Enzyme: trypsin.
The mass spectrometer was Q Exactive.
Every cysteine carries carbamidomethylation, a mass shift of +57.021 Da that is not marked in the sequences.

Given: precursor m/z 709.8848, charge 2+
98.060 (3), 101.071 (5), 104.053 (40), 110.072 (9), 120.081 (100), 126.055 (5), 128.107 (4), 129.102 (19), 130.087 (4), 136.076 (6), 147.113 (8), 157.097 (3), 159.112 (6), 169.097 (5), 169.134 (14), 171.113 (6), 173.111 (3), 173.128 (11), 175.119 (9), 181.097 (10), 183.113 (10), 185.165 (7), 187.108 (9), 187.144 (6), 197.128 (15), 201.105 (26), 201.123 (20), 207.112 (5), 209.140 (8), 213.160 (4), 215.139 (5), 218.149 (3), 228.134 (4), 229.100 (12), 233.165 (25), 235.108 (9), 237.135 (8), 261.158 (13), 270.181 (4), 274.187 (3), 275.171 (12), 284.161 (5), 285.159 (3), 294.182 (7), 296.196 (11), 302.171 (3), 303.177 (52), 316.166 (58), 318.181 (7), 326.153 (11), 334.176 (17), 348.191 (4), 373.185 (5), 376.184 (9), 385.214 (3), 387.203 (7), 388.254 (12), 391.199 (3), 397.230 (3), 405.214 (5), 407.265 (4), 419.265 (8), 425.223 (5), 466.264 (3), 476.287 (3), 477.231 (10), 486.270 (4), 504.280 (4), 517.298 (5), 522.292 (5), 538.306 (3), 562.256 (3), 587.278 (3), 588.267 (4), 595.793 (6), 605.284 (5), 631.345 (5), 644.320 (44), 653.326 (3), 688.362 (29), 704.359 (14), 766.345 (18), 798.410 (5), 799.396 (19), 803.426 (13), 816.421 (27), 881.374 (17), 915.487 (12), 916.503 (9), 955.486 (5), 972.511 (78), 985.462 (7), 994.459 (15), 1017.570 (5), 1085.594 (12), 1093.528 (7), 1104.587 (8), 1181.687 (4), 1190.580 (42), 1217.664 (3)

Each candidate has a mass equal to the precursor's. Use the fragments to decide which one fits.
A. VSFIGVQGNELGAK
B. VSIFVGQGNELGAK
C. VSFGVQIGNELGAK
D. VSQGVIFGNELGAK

The answer is A.

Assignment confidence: firm, 99%
Identified fragments: 101.071 -> imm. Q, 120.081 -> imm. F, 129.102 -> y1-18, 130.087 -> y1-17, 147.113 -> y1, 159.112 -> a2, 169.097 -> b2-18, 187.108 -> b2, 201.123 -> y2-17, 218.149 -> y2, 270.181 -> int IGV, 275.171 -> y3, 316.166 -> b3-18, 318.181 -> int FIG, 334.176 -> b3, 348.191 -> int SFI, 388.254 -> y4, 405.214 -> int SFIG, 476.287 -> a5, 486.270 -> b5-18, 504.280 -> b5, 517.298 -> y5, 631.345 -> y6, 688.362 -> y7, 798.410 -> y8-18, 799.396 -> y8-17, 816.421 -> y8, 915.487 -> y9, 955.486 -> y10-17, 972.511 -> y10, 1085.594 -> y11
Likely interfering peptide: MPPVIDGFSGDQR (2+, m/z 709.84): 175.119 -> y1, 229.100 -> b2, 303.177 -> y2, 326.153 -> b3, 425.223 -> b4, 538.306 -> b5, 562.256 -> y5, 766.345 -> y7, 881.374 -> y8, 994.459 -> y9, 1093.528 -> y10, 1190.580 -> y11